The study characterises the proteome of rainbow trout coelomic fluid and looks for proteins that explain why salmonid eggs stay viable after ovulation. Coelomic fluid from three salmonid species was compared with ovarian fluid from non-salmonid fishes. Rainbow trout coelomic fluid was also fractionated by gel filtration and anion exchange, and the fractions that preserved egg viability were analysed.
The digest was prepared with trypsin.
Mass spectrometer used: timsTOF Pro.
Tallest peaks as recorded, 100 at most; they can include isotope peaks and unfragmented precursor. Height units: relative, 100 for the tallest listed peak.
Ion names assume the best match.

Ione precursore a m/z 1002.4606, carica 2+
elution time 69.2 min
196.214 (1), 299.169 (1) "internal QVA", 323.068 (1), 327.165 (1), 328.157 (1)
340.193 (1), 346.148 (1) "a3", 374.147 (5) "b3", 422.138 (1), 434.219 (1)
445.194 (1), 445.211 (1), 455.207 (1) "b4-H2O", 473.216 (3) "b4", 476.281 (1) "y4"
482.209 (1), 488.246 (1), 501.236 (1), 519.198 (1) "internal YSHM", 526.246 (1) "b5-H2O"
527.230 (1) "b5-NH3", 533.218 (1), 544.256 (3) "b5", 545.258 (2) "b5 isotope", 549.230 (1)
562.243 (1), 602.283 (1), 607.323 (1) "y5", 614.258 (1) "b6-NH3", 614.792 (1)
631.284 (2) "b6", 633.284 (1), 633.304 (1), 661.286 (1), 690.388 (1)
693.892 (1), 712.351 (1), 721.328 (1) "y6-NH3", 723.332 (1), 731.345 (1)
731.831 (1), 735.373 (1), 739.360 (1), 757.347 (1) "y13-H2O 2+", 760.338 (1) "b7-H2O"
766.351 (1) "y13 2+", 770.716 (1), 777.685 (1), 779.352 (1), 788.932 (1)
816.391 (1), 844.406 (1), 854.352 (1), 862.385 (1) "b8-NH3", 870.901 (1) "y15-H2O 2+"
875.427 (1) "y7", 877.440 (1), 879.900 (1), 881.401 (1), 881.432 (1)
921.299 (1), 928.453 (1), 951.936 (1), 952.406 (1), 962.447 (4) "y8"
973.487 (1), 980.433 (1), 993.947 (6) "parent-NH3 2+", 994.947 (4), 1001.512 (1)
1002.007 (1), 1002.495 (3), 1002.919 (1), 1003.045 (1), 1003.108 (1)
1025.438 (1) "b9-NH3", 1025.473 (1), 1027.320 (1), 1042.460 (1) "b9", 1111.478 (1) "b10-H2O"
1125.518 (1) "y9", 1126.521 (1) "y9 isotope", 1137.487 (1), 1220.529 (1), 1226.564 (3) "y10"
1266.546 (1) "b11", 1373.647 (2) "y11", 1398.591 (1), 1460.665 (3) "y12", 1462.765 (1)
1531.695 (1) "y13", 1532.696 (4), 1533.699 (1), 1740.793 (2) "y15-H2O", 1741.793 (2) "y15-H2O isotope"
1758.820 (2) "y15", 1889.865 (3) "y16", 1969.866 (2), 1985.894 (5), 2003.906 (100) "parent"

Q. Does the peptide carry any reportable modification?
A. No, there is none to report.

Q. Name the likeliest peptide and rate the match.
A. NMQVASFTYSHMMSLTR - 99%